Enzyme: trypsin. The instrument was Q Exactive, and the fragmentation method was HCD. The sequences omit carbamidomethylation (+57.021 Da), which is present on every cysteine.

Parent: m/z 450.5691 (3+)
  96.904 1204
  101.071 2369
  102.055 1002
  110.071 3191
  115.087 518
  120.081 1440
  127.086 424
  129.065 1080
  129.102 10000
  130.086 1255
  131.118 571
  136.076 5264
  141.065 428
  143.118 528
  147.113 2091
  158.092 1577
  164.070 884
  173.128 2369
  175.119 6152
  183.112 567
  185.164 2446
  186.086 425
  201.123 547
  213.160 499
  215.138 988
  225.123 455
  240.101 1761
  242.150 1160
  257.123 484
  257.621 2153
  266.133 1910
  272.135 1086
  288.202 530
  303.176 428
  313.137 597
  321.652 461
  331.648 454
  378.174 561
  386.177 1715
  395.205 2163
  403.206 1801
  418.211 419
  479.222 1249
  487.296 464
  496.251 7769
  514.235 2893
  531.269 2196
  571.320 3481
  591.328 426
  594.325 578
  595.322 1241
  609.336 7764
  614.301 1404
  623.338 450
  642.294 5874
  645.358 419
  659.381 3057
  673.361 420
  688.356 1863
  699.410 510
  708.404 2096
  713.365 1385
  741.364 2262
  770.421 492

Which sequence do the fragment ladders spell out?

The neutral mass is 1348.685 Da for the 3+ precursor at m/z 450.5691.

y series, read from the C-terminus, starting from water plus a proton (19.018):
y1 175.119: +156.101 = R
y3 395.205: +220.086 = perhaps G + Y (order unknown)
y4 496.251: +101.046 = T
y5 609.336: +113.085 = L/I
y6 708.404: +99.068 = V
The gap from the last y ion to the whole peptide (MH+) is 641.29, which corresponds to a stretch that the mass alone does not identify

b ladder (N-terminus first), start = proton (1.007):
b2 272.135: +271.128 = perhaps D + R (order unknown)
b3 386.177: +114.042 = N
b4 514.235: +128.058 = Q
b5 642.294: +128.059 = Q
b6 741.364: +99.070 = V

So far the sequence reads <gap 271.128>NQQVLT<gap 220.086>R, with masses in place of the unread parts. Mass does not tell L from I, so L stands for either.

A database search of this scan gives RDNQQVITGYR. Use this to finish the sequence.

- RD: calculated 271.128, observed 271.128
- GY: calculated 220.085, observed 220.086
The whole peptide comes to 1348.685 Da, against 1348.685 measured.

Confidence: very high
Explained peaks: 496.251: y4; 609.336: y5; 175.119: y1; 642.294: b5; 136.076: immonium Y; 514.235: b4; 185.164: int VI-CO; 101.071: immonium Q; 741.364: b6; 531.269: y9-NH3^2; 395.205: y3; 257.621: b4^2; 708.404: y6; 386.177: b3; 158.092: y1-NH3; 614.301: a5; 713.365: a6; 479.222: y4-NH3; 272.135: b2; 215.138: int IT; 313.137: b5-NH3^2; 378.174: y3-NH3; 213.160: int VI; 257.123: int QQ; 321.652: b5^2; 591.328: y5-H2O